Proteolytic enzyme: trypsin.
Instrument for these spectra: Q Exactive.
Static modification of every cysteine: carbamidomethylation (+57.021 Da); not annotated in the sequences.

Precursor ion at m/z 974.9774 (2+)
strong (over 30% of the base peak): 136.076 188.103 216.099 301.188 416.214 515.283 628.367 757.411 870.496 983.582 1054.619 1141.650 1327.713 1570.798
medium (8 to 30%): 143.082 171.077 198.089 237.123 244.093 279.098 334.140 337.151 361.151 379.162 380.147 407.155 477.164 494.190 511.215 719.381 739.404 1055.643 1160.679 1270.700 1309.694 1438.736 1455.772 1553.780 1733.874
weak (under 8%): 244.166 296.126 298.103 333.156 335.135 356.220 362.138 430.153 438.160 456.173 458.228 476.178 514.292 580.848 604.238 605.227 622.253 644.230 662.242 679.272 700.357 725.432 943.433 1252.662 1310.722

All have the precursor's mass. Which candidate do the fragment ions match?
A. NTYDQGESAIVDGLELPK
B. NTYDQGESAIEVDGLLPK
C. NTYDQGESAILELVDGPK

C fits best. Looking at matched b and y ions, we get 15 for A, 15 for B and 20 for C.

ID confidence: very strong
Peak assignments: 136.076 [immonium Y], 188.103 [a2], 198.089 [b2-H2O], 216.099 [b2], 244.093 [DQ internal], 244.166 [y2], 279.098 [YD internal], 301.188 [y3], 356.220 [ILE internal], 361.151 [b3-H2O], 362.138 [b3-NH3], 379.162 [b3], 380.147 [TYD internal], 407.155 [YDQ internal], 416.214 [y4], 476.178 [b4-H2O], 477.164 [b4-NH3], 494.190 [b4], 515.283 [y5], 604.238 [b5-H2O], 605.227 [b5-NH3], 622.253 [b5], 628.367 [y6], 662.242 [b6-NH3], 679.272 [b6], 719.381 [y14-H2O(2+)], 739.404 [y7-H2O], 757.411 [y7], 870.496 [y8], 983.582 [y9], 1054.619 [y10], 1141.650 [y11], 1270.700 [y12], 1309.694 [y13-H2O], 1327.713 [y13], 1438.736 [y14-NH3], 1455.772 [y14], 1553.780 [y15-NH3], 1570.798 [y15], 1733.874 [y16]